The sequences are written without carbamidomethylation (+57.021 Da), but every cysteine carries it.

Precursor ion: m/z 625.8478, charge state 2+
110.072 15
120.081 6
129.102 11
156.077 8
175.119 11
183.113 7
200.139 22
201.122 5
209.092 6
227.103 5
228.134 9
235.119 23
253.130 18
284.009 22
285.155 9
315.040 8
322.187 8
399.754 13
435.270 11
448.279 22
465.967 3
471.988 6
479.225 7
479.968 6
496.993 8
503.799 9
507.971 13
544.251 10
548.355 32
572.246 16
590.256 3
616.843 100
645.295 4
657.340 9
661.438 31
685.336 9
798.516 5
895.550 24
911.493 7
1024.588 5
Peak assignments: 175.119 is y1 +R; 322.187 is y2 +F; 435.270 is y3 +L; 548.355 is y4 +L; 661.438 is y5 +I; 399.754 is y6^2 +H; 895.550 is y7 +P; 448.279 is y7^2; 1024.588 is y8 +E; 227.103 is b2 +EP; 590.256 is b5 +EPH; 503.799 is y8-H2O^2; 209.092 is b2-H2O; 572.246 is b5-H2O; 685.336 is b6-H2O; 911.493 is b8-H2O; 616.843 is parent-H2O^2; 235.119 is PH internal; 110.072 is imm(H); 120.081 is imm(F)
Ranked matches:
1) EPEPHILLFR [very high, 99%]
PTMs: none
Monoisotopic mass: 1249.6819 Da
Precursor error: -0.7 ppm
Backbone bonds with an ion: 8 of 9
Order not shown by the fragments: E1-P2

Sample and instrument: The sample is from Homo sapiens. Fragmented by HCD.